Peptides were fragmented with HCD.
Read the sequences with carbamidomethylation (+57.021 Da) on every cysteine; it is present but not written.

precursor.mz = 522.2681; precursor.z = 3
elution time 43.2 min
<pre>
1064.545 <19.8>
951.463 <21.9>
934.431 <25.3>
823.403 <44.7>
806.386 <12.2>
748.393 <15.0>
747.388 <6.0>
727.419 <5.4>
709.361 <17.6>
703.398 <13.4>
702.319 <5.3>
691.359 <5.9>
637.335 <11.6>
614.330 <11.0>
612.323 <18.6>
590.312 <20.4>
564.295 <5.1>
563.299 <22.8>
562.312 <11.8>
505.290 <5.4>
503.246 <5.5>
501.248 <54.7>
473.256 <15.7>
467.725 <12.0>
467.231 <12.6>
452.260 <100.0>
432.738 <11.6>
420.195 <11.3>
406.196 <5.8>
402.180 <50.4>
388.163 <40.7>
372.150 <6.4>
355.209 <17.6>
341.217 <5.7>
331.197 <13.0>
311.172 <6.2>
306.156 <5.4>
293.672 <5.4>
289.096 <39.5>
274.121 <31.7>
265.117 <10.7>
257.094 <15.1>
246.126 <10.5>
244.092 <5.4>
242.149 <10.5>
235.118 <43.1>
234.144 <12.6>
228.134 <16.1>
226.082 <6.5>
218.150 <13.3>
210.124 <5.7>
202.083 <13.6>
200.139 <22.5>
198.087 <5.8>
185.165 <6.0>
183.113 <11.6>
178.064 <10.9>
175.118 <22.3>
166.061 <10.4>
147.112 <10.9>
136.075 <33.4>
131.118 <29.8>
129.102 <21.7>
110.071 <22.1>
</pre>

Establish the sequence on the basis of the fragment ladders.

The precursor m/z of 522.2681 at charge 3+ translates to a neutral mass of 1563.782 Da.

From a start of water plus a proton (19.018), the y ions read from the C-terminal end:
y1 147.112: +128.094 = K
y2 218.150: +71.038 = A
y3 355.209: +137.059 = H
y4 452.260: +97.051 = P
y6 709.361: +257.101 = a gap that could be A + W, or C(+57.02) + P, or E + Q
y7 823.403: +114.042 = N
y8 951.463: +128.060 = Q
y9 1064.545: +113.082 = L/I
How far from the last y ion to MH+? 500.24 = residues not identified by this step

Starting from a proton (1.007), the b series reads from the N-terminus:
b2 274.121: +273.114 = a gap that could be C(+57.02) + L/I, or S + W
b3 402.180: +128.059 = Q
b4 501.248: +99.068 = V
b5 614.330: +113.082 = L/I

That gives [gap 273.114]QVLQN[gap 257.101]PHAK; these steps do not settle the rest. Read L as L or I.

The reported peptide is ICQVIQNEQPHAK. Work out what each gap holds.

- IC(+57.02): calculated 273.115, observed 273.114
- EQ: calculated 257.101, observed 257.101
Calculated mass 1563.783 Da; observed 1563.782 Da.

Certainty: 0.99
Fragment assignments:
110.07	immonium H
129.10	y1-H2O
147.11	y1
200.14	y2-H2O
218.15	y2
226.08	internal NE-H2O
228.13	internal QV
235.12	internal PH
242.15	internal IQ
244.09	internal NE
246.13	a2
274.12	b2
289.10	internal CQ
306.16	internal PHA
341.22	internal QVI
355.21	y3
372.15	internal QNE
388.16	internal CQV
402.18	b3
452.26	y4
467.23	y8-H2O++
467.73	y8-NH3++
473.26	a4
501.25	b4
614.33	b5
637.34	y11-H2O++
709.36	y6
823.40	y7
934.43	y8-NH3
951.46	y8
1064.55	y9